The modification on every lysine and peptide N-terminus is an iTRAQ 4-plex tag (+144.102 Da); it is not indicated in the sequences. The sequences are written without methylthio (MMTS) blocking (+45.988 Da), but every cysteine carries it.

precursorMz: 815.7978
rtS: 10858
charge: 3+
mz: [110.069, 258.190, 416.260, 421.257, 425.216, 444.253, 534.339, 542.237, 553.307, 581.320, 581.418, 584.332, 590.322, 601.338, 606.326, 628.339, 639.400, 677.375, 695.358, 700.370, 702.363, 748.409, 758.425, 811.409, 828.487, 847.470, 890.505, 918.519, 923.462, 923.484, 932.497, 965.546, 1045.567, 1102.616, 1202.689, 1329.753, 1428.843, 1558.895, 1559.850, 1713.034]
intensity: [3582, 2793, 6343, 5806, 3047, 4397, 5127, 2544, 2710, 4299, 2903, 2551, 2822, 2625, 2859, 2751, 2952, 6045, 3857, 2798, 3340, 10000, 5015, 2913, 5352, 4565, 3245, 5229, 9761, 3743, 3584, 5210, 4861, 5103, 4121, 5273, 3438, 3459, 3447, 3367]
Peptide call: LYIPALMAVGAVHHALIDAGLR [good]
Modifications: only the fixed ones
Error: -5.4 ppm
Intensity explained: 30%
Bonds covered: 9 of 21
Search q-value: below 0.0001
Annotation:
416.260: y4+
421.257: b2+
828.487: y8+
1329.753: y13+
965.546: y9+
534.339: b3+
1102.616: y10+
110.069: H immonium
258.190: b1+
628.339: y12-NH3++
601.338: y11++

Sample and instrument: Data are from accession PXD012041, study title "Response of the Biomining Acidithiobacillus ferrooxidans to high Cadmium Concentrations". Species of origin: Acidithiobacillus ferrooxidans ATCC 53993. Sample conditions: strain: ATCC 53993; material: cells; itraq mix: control (114), adapted to 100 mM CdSO4 (115), 60 min shock in 75 mM CdSO4 (116). The enzyme used for digestion was trypsin. Note that the instrument was TripleTOF 5600.